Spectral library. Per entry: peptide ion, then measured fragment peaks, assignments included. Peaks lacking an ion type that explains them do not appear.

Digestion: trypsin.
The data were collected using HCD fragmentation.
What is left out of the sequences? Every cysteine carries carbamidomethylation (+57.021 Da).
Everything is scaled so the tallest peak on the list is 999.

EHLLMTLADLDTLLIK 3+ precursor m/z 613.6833
129.102:218 = y1-H2O, 130.086:180 = y1-NH3, 147.113:508 = y1, 187.072:150 = internal AD, 187.145:159 = y3(2+), 197.128:140 = internal TL-H2O
199.181:256 = internal LL-CO, 201.124:435 = internal DL-CO, 215.140:246 = internal TL, 227.175:160 = internal LL, 229.118:194 = internal DL, 249.099:452 = b2-H2O
260.197:312 = y2, 267.109:698 = b2, 312.155:217 = internal LDT-H2O, 328.222:155 = internal TLL, 330.167:417 = internal LDT, 362.182:341 = b3-H2O
373.281:394 = y3, 380.193:856 = b3, 443.250:438 = internal LDTL, 445.194:186 = internal DLDT, 475.269:150 = b4-H2O, 493.280:475 = b4
587.415:316 = y5, 624.319:334 = b5, 702.442:895 = y6, 707.352:999 = b6-H2O, 725.363:827 = b6, 815.515:484 = y7
820.441:341 = b7-H2O, 838.455:166 = b7, 930.555:696 = y8, 1001.588:427 = y9, 1024.508:214 = b9
How sure: secure

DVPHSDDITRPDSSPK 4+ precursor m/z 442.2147
129.103:177 = y1-H2O, 130.087:87 = y1-NH3, 147.113:143 = y1, 187.108:999 = a2, 207.125:76 = internal PH-CO, 215.103:73 = b2
225.099:63 = internal HS, 226.155:72 = y2-H2O, 235.119:368 = internal PH, 244.166:233 = y2, 318.094:48 = internal SDD, 418.230:102 = y4
444.234:75 = y8(2+), 455.155:37 = internal HSDD, 485.568:232 = y13(3+), 500.776:83 = y9(2+), 517.920:145 = y14(3+), 552.203:44 = internal PHSDD
558.287:45 = y10(2+), 558.791:49 = y10(2+)+i, 630.310:55 = y6, 659.319:230 = y12(2+), 718.840:39 = y13-H2O(2+), 727.850:79 = y13(2+)
728.349:97 = y13(2+)+i
How sure: secure

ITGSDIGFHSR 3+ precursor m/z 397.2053
86.097:999 = imm(L/I), 88.040:43 = imm(D), 110.072:125 = imm(H), 112.088:23 = imm(R-NH3), 120.081:254 = imm(F), 127.051:23 = internal GS-H2O
131.082:51 = internal TG-CO, 145.061:29 = internal GS, 158.093:31 = y1-NH3, 159.077:90 = internal TG, 175.119:136 = y1, 187.145:88 = a2
197.129:17 = b2-H2O, 200.109:22 = y3(2+), 215.139:42 = b2, 242.078:64 = internal GSD-H2O, 244.166:27 = a3, 260.087:39 = internal GSD
262.152:59 = y2, 302.154:33 = y5(2+), 342.158:23 = internal GFH, 358.696:40 = y6(2+), 361.136:45 = internal TGSD, 399.209:71 = y3
488.234:20 = y9(2+), 546.280:46 = y4, 603.301:295 = y5, 716.386:65 = y6, 831.406:40 = y7, 918.446:20 = y8
How sure: secure

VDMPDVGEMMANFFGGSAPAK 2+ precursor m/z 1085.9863
187.107:182 = a2, 215.103:191 = b2, 312.156:628 = internal PDV, 315.203:999 = y3, 344.125:201 = internal DMP, 443.194:192 = b4
498.222:212 = internal PDVGE, 587.322:304 = y7, 734.383:229 = y8, 881.441:247 = y9, 995.498:387 = y10, 1066.538:619 = y11
1197.569:311 = y12, 1198.571:337 = y12+i, 1514.676:685 = y15, 1515.689:807 = y15+i
How sure: secure

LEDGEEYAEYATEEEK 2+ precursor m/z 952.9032
136.076:395 = imm(Y), 147.113:264 = y1, 187.073:169 = internal GE, 215.140:874 = a2, 243.134:508 = b2, 259.093:265 = internal EE
276.157:187 = y2, 284.091:158 = internal EDG-H2O, 302.098:421 = internal EDG, 358.162:355 = b3, 364.153:192 = internal EYA, 387.187:244 = y3-H2O
405.201:262 = y3, 431.143:351 = internal EDGE, 516.229:211 = y4-H2O, 534.242:435 = y4, 635.285:748 = y5, 706.329:534 = y6
869.388:648 = y7, 998.432:784 = y8, 1069.474:950 = y9, 1232.537:999 = y10, 1361.589:397 = y11, 1547.657:243 = y13
1662.659:453 = y14
How sure: secure